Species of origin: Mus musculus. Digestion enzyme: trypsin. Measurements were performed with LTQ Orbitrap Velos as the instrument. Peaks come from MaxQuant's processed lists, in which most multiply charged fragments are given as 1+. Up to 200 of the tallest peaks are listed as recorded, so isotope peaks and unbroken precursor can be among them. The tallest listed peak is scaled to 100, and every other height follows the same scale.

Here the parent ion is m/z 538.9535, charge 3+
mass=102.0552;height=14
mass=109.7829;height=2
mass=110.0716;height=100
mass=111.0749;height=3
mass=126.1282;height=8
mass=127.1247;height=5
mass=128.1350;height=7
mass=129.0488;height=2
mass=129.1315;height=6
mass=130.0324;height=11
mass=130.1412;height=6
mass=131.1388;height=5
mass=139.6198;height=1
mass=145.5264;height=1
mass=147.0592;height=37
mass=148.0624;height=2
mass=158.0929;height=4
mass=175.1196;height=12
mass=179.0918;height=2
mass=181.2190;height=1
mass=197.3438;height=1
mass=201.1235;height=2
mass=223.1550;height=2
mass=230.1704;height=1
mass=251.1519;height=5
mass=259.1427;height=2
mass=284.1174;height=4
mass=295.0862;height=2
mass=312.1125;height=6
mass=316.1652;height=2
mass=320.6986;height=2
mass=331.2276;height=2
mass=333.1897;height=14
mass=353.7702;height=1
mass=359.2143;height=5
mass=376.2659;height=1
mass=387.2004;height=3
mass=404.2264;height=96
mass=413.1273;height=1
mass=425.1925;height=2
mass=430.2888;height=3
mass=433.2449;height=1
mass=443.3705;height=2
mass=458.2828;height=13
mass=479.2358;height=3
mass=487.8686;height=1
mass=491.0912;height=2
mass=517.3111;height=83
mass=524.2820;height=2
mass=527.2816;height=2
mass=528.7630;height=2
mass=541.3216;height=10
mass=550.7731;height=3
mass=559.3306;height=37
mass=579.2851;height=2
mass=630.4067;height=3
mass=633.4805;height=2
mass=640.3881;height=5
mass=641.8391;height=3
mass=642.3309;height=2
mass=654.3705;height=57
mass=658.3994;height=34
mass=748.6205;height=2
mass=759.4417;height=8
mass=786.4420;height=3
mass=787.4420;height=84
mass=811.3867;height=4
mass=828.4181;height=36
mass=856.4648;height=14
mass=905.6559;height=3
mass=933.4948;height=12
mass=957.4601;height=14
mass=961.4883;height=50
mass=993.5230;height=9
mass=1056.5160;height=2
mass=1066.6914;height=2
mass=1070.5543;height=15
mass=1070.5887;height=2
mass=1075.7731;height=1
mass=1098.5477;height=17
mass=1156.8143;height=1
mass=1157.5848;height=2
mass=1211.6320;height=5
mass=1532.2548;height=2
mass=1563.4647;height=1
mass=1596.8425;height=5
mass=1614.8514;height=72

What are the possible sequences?
(tmt)-EVTVEC(pam)HIAGTR
Confidence: confident, 99%
Close rivals: none in contention

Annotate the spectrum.
y1 = 175.1196; y3 = 333.1897; y4 = 404.2264; y5 = 517.3111; y6 = 654.3705; y7 = 828.4181; y8 = 957.4601; y8^2 = 479.2358; y9^2 = 528.7630; y10 = 1157.5848; b1 = 359.2143; b2 = 458.2828; b3 = 559.3306; b4 = 658.3994; b5 = 787.4420; b6 = 961.4883; b7 = 1098.5477; b8 = 1211.6320; b9^2 = 641.8391; y1-17 = 158.0929; y2-17 = 259.1427; y3-17 = 316.1652; y4-17 = 387.2004; y7-17 = 811.3867; b3-18 = 541.3216; b4-18 = 640.3881; a2 = 430.2888; a4 = 630.4067; a6 = 933.4948; a7 = 1070.5543; prec = 1614.8514; internal VT = 201.1235; internal HI-28 = 223.1550; internal HI = 251.1519; internal C(pam)H-28 = 284.1174; internal C(pam)H = 312.1125; Imm-E = 102.0552; Imm-H = 110.0716; intact tag = 230.1704; reporter ion = 126.1282; reporter ion = 127.1247; reporter ion = 128.1350; reporter ion = 129.1315; reporter ion = 130.1412; reporter ion = 131.1388; Imm-H iso1 = 111.0749

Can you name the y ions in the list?
y1, y3, y4, y5, y6, y7, y8, y9 and y10.

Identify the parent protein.
Sodium/potassium-transporting ATPase subunit beta-3 (Atp1b3, P97370), residues 244 to 255.